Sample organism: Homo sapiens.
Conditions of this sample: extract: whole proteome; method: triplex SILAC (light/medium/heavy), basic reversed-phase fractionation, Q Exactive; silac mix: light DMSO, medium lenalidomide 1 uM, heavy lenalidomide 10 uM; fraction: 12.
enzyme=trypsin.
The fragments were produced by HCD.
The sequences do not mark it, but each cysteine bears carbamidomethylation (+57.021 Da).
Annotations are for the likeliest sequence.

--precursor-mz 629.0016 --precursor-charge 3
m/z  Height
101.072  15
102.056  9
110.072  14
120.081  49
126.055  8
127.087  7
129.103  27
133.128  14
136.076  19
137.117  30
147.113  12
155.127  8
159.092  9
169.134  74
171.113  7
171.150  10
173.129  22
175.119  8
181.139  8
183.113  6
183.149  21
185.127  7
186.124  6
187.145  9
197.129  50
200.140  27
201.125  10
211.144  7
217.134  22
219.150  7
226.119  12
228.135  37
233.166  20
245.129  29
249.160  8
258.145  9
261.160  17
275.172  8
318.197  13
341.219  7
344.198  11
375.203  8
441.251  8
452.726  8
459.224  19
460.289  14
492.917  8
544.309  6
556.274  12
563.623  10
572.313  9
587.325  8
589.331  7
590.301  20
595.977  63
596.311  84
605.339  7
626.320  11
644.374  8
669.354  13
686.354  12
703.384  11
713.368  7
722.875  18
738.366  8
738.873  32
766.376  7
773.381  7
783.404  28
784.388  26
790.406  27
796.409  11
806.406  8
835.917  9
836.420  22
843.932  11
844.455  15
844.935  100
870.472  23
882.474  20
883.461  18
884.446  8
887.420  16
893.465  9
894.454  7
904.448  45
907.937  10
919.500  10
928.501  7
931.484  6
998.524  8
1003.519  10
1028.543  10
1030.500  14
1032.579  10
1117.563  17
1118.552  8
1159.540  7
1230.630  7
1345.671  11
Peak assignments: y1 (147.113) | y2 (275.172) | y4 (460.289) | y5 (589.331) | y7 (790.406) | y8 (904.448) | y8^2 (452.726) | y9 (1003.519) | y10 (1117.563) | y12 (1345.671) | y13^2 (722.875) | y14^2 (796.409) | y15^2 (844.935) | y15^3 (563.623) | y16^2 (893.465) | y16^3 (595.977) | b2 (197.129) | b4 (441.251) | b8 (882.474) | y1-18 (129.103) | y2-17 (258.145) | y6-17 (686.354) | y7-17 (773.381) | y8-17 (887.420) | y15-17^2 (836.420) | a2 (169.134) | PFV internal (344.198) | PFVD internal (459.224) | PPFVD internal (556.274) | PFVDL internal (572.313) | immonium Q (101.072) | immonium E (102.056) | immonium F (120.081) | y16^3 13C (596.311)
Best match: VPPFVDLNVNSNEGKQK
Estimated probability: 0.99
Mods: none | Formula: C83H133N23O27 | Source protein: ATP-dependent RNA helicase DDX18 (DDX18, Q9NVP1) | Protein's organism: Homo sapiens | Neutral mass: 1883.983 Da | Order not fixed by the main ion series: D6-L7, S11-N12, G14-K15